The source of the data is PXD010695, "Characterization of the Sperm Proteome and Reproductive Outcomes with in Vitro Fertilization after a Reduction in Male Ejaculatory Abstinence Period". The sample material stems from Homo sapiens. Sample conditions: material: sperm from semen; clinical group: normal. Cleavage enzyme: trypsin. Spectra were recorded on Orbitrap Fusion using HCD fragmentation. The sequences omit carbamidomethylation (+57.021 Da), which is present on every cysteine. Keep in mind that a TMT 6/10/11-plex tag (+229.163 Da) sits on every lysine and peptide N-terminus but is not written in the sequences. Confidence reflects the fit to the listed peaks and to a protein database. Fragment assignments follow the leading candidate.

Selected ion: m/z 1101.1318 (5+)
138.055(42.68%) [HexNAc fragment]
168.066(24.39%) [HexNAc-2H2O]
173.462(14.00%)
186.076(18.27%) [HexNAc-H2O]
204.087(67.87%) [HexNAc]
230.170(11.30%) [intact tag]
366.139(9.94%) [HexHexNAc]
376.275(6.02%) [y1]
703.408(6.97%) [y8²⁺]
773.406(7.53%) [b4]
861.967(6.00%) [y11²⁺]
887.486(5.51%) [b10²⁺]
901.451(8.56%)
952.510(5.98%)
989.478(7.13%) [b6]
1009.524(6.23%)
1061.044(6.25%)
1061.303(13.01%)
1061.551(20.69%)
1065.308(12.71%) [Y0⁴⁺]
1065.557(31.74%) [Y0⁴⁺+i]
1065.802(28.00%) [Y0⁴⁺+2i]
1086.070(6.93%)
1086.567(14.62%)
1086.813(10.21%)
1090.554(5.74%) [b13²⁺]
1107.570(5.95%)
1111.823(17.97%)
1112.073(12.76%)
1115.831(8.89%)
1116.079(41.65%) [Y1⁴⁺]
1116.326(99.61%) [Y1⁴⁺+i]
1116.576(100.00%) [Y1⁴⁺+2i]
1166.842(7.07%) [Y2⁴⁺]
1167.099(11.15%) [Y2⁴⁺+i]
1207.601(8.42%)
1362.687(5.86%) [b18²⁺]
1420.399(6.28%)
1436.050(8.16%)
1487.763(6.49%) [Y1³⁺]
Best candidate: IEWDTDQWKIENYINESTEAQSEQKEK, glycosylated (about 1241 Da of glycan, composition uncertain), taking the precursor as the M+2 isotope peak - probable, 90%